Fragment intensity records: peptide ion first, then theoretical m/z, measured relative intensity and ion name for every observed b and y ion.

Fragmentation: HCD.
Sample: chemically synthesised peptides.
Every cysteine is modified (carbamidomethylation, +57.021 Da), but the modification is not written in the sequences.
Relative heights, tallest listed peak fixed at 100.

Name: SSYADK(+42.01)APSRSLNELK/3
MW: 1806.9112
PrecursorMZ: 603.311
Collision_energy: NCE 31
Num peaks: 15
147.113 8 y1
175.071 10 b2
260.197 11 y2
338.135 5 b3
409.172 1 b4
503.282 2 y4
522.296 11 y9++
557.814 12 y10++
642.867 27 y11++
700.381 60 y12++
735.899 100 y13++
817.431 50 y14++
860.947 5 y15++
1043.584 14 y9
1114.621 4 y10

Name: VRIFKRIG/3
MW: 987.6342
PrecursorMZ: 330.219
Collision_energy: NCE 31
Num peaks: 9
189.123 5 y2
256.177 100 b2
345.224 58 y3
369.261 32 b3
445.290 38 y7++
473.319 82 y4
516.329 7 b4
620.388 27 y5
733.472 8 y6

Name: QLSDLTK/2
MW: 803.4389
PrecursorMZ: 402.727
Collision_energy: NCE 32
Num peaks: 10
147.113 55 y1
242.150 3 b2
248.160 75 y2
282.155 2 y5++
338.697 1 y6++
361.245 41 y3
476.271 26 y4
563.304 100 y5
658.341 3 b6
676.388 11 y6

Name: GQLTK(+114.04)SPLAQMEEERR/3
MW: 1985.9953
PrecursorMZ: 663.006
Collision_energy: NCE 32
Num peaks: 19
166.114 6 y2++
175.119 9 y1
186.087 48 b2
230.635 2 y3++
299.171 7 b3
331.220 6 y2
400.219 4 b4
460.263 3 y3
524.746 3 y8++
589.305 3 y4
629.814 56 y10++
642.357 1 b5
673.330 92 y11++
794.399 53 y12++
844.923 100 y13++
901.465 70 y14++
977.447 3 y7
1048.484 2 y8
1258.621 3 y10

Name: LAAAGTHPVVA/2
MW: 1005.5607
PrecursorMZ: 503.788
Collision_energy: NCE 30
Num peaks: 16
185.128 96 b2
189.123 13 y2
256.166 34 b3
327.203 7 b4
385.245 18 y4
409.730 5 b9++
459.264 4 b10++
522.303 4 y5
622.331 5 b7
623.351 4 y6
680.373 35 y7
751.410 41 y8
818.452 12 b9
822.447 100 y9
893.484 37 y10
917.520 3 b10

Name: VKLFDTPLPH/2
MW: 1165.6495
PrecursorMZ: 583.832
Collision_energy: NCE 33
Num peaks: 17
156.077 31 y1
228.171 28 b2
253.130 100 y2
341.255 16 b3
366.214 3 y3
463.266 24 y4
488.323 3 b4
534.298 17 y9++
564.314 25 y5
603.350 5 b5
679.341 13 y6
704.398 5 b6
801.451 2 b7
826.409 33 y7
914.535 11 b8
939.493 53 y8
1067.588 2 y9

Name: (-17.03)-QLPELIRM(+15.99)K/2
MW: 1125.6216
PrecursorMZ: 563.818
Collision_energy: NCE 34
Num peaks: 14
147.113 2 y1
225.123 3 b2
294.148 2 y2
322.176 9 b3
338.712 3 y5++
403.234 2 y6++
450.249 15 y3
451.219 12 b4
451.760 100 y7++
563.333 16 y4
676.417 17 y5
805.460 10 y6
833.488 2 b7
902.513 6 y7

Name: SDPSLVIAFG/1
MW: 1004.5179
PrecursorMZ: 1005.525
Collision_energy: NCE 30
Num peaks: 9
223.108 10 y2
294.145 3 y3
300.119 3 b3
387.151 10 b4
500.235 56 b5
599.304 100 b6
712.388 29 b7
783.425 22 b8
930.493 4 b9

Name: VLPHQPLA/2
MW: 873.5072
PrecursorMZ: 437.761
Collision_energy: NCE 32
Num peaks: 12
203.139 24 y2
213.160 82 b2
288.169 18 b5++
300.192 18 y3
336.695 6 b6++
428.250 29 y4
447.271 6 b4
565.309 18 y5
575.330 56 b5
662.362 100 y6
672.383 12 b6
775.446 6 y7

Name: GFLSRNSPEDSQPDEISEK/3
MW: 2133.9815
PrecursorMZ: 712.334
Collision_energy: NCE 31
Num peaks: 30
147.113 7 y1
205.097 16 b2
276.155 3 y2
318.181 4 b3
363.187 22 y3
381.698 1 b7++
409.201 28 y7++
430.225 1 b8++
476.271 9 y4
494.746 2 b9++
552.259 5 b10++
561.314 4 b5
595.775 5 b11++
605.314 13 y5
659.805 1 b12++
675.357 5 b6
687.307 3 y12++
720.341 8 y6
762.389 24 b7
817.394 100 y7
909.411 8 y16++
945.452 2 y8
965.953 10 y17++
988.485 12 b9
1032.484 6 y9
1103.512 13 b10
1147.511 4 y10
1190.544 6 b11
1276.554 1 y11
1318.602 8 b12

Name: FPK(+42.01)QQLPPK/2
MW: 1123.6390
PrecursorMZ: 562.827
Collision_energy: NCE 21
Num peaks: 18
147.113 4 y1
244.166 10 y2
245.128 7 b2
341.218 77 y3
392.721 2 b6++
415.234 12 b3
440.766 16 y7++
441.248 5 b7++
454.302 4 y4
489.293 100 y8++
543.293 4 b4
582.361 6 y5
671.351 6 b5
710.420 11 y6
784.435 55 b6
880.525 16 y7
881.488 6 b7
977.578 4 y8

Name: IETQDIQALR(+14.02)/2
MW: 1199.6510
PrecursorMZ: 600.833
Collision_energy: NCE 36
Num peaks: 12
189.135 34 y1
243.134 55 b2
302.219 10 y2
344.182 5 b3
373.256 32 y3
501.314 61 y4
587.267 3 b5
614.398 64 y5
729.425 100 y6
857.484 36 y7
958.532 90 y8
1087.574 22 y9

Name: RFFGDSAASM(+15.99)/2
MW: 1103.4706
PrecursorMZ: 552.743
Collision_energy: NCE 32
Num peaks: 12
166.053 100 y1
253.085 77 y2
304.177 2 b2
324.122 8 y3
391.185 1 b7++
451.245 3 b3
508.267 2 b4
623.294 27 b5
710.326 16 b6
781.363 44 b7
852.400 59 b8
939.432 24 b9

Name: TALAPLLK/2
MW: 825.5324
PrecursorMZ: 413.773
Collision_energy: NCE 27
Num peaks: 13
147.113 4 y1
173.092 67 b2
235.670 3 y4++
260.197 11 y2
286.176 9 b3
327.731 2 y6++
357.213 2 b4
363.250 1 y7++
373.281 2 y3
470.334 69 y4
541.371 45 y5
654.455 100 y6
725.492 16 y7